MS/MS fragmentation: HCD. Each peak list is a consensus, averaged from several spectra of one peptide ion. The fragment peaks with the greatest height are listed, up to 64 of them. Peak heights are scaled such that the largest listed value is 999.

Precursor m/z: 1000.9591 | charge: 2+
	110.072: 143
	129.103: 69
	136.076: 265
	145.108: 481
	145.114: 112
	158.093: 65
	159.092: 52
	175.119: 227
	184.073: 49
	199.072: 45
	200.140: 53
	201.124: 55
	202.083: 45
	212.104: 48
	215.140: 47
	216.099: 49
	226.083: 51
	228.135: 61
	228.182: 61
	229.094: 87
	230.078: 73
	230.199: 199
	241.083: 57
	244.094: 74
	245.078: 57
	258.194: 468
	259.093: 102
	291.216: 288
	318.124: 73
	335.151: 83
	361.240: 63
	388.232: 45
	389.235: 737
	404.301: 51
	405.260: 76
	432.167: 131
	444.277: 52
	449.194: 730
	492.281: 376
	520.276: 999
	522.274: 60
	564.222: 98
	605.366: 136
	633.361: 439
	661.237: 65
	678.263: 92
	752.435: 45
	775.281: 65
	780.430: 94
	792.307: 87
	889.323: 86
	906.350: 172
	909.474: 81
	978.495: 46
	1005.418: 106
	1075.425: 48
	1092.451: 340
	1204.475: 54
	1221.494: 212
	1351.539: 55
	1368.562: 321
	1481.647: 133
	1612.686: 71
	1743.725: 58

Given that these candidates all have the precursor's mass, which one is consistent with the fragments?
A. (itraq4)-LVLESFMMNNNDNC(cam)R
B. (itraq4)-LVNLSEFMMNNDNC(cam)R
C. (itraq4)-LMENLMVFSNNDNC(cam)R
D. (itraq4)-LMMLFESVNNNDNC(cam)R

Option: D; peptide: (itraq4)-LMMLFESVNNNDNC(cam)R.

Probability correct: 0.99
Peak labels: 175.119: y1, 335.151: y2, 449.194: y3, 564.222: y4, 678.263: y5, 792.307: y6, 906.350: y7, 1005.418: y8, 1092.451: y9, 1221.494: y10, 1368.562: y11, 1481.647: y12, 1612.686: y13, 1743.725: y14, 258.194: b1, 389.235: b2, 520.276: b3, 633.361: b4, 780.430: b5, 909.474: b6, 158.093: y1-17, 318.124: y2-17, 432.167: y3-17, 661.237: y5-17, 775.281: y6-17, 889.323: y7-17, 1075.425: y9-17, 1204.475: y10-17, 1351.539: y11-17, 978.495: b7-18, 230.199: a1, 361.240: a2, 492.281: a3, 605.366: a4, 752.435: a5, 202.083: int ND-28, 229.094: int NN, 230.078: int ND, 145.108: whole tag